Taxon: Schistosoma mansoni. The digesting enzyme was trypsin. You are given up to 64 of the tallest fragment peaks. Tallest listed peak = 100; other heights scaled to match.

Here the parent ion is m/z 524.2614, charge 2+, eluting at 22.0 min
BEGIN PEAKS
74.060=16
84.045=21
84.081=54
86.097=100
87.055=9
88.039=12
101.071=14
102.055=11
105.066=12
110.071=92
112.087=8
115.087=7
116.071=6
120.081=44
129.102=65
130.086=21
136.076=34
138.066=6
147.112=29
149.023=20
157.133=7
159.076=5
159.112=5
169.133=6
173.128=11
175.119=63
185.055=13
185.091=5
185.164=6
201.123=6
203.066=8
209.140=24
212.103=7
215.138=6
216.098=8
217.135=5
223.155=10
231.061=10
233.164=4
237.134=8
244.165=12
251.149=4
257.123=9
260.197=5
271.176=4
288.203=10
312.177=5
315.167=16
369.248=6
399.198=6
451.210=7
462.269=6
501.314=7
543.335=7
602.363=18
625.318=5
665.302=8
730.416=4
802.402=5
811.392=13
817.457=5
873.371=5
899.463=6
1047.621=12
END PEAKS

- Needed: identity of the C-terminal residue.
  R, that is, arginine.

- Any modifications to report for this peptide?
  Modifications to report: none.

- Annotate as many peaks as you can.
  175.119: y1; 288.203: y2; 501.314: y4; 602.363: y5; 730.416: y6; 817.457: y7; 231.061: b2; 271.176: y2-NH3; 88.039: a1; 203.066: a2; 315.167: TNV internal; 74.060: immonium T; 84.045: immonium Q-NH3; 86.097: immonium L/I; 87.055: immonium N; 101.071: immonium Q; 112.087: immonium R-NH3

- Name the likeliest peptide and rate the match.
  {"DDSQTNVIR": 0.90}